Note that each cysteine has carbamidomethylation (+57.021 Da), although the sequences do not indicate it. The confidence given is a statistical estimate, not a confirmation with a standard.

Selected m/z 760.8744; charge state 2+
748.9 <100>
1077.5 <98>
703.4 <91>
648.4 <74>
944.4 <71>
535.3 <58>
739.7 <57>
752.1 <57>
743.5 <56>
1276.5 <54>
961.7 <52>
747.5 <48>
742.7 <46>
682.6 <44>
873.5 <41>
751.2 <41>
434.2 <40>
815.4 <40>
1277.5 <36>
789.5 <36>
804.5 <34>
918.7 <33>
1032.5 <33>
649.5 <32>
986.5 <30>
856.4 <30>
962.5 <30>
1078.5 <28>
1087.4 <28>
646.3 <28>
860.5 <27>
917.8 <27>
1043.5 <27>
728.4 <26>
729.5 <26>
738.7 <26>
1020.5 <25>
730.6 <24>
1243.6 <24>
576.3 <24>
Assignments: y(4) (535.3); y(11)++ (646.3); y(5) (648.4); y(5) 13C (649.5); y(12)++ (703.4); y(6) (747.5); prec-H2O++ (752.1); b(8) (873.5); b(9) (986.5)
Match: DDNGKPFVLECVK
Posterior probability: 90%
Other possibilities: nothing close
Chemical formula: C66H105N17O22S
Error: +0.1 ppm
Intensity explained: 27%

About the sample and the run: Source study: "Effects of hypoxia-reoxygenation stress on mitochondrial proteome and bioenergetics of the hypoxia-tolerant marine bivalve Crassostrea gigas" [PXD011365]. The sample is from Magallana gigas. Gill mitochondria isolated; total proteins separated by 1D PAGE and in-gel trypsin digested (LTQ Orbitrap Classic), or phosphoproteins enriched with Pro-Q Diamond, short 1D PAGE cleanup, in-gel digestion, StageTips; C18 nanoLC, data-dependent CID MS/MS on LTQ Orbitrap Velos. The sample: material: gill mitochondria; extract: phosphoprotein-enriched mitochondrial proteins. Digestion enzyme: trypsin. Fragments were measured at unit resolution, so match them within 0.5 m/z.